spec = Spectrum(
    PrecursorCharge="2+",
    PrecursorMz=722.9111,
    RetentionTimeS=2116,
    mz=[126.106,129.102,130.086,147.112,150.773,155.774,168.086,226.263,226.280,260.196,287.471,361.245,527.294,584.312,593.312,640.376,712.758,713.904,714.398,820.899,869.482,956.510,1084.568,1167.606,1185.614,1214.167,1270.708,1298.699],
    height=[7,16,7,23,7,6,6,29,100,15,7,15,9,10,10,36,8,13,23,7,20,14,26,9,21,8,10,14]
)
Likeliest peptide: RQELITQSQTLK
Posterior probability: 99%
Explained intensity: 61%
Measured neutral mass: 1443.808 Da
Identified fragments: 129.102 y1-H2O, 130.086 y1-NH3, 147.112 y1, 260.196 y2, 361.245 y3, 527.294 b4, 584.312 b10-H2O²⁺, 593.312 b10²⁺, 640.376 b5, 713.904 p-H2O²⁺, 714.398 p-NH3²⁺, 869.482 b7, 956.510 b8, 1084.568 b9, 1167.606 b10-H2O, 1185.614 b10, 1270.708 y11-H2O, 1298.699 b11

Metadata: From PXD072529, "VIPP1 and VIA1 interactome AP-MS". Organisms in this study: Synechocystis sp. PCC 6803 and Chlamydomonas reinhardtii. The sample: extract: co-immunoprecipitation eluate, in-gel trypsin digest. Protein cleavage by trypsin. Fragmentation technique: HCD.